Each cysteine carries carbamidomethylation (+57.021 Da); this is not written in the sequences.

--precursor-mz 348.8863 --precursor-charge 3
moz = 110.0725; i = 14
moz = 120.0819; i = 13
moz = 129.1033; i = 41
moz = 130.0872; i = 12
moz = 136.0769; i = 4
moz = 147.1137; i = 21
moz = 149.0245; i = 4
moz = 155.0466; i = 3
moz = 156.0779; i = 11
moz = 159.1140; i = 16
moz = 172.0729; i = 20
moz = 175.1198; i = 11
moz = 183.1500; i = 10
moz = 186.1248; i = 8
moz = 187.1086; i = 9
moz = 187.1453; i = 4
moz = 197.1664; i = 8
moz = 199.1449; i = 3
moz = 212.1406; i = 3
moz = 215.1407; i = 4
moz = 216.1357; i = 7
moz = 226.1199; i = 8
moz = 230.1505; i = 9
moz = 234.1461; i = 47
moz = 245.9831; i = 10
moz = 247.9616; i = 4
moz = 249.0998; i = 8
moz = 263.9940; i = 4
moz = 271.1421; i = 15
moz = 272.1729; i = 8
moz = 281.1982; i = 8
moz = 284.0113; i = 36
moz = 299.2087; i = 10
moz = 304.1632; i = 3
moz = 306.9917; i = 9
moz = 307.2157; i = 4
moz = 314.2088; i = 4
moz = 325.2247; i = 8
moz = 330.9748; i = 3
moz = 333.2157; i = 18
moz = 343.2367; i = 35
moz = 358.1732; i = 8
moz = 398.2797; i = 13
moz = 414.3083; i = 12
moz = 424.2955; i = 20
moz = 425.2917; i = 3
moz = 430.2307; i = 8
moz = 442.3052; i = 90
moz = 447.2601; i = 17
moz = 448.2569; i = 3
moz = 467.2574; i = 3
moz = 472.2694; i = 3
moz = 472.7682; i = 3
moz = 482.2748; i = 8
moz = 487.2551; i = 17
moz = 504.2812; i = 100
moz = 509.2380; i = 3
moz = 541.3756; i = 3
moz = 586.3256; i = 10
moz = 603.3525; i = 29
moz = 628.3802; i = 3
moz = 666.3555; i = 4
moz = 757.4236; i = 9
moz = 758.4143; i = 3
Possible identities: {"KTIVVGNVSK": "high, 99%"}
Modified residues: none
Formula: C46H85N13O14
Monoisotopic mass: 1043.6339 Da
Precursor error: +3.0 ppm
Share of listed intensity explained: 69%
Bond coverage: 8 of 9
Organism: Homo sapiens
Observed mass: 1043.637 Da
Order not shown by the fragments: K1-T2
Labelled peaks: 504.2812 y(5)+, 442.3052 b(4)+, 234.1461 y(2)+, 129.1033 y(1)-H2O+, 343.2367 b(3)+, 603.3525 y(6)+, 147.1137 y(1)+, 424.2955 b(4)-H2O+, 172.0729 internal GN, 333.2157 y(3)+, 447.2601 y(4)+, 487.2551 y(5)-NH3+, 159.1140 internal VS-CO, 271.1421 internal VGN, 414.3083 a(4)+, 130.0872 y(1)-NH3+, 586.3256 y(6)-NH3+, 187.1086 internal VS, 230.1505 b(2)+, 430.2307 y(4)-NH3+, 325.2247 b(3)-H2O+, 358.1732 internal GNVS, 216.1357 y(2)-H2O+, 215.1407 internal TI, 314.2088 internal TIV, 187.1453 internal TI-CO, 212.1406 b(2)-H2O+, 541.3756 b(5)+, 199.1449 internal VV

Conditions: Species: Homo sapiens. Proteolysis: trypsin. Fragmentation method: HCD.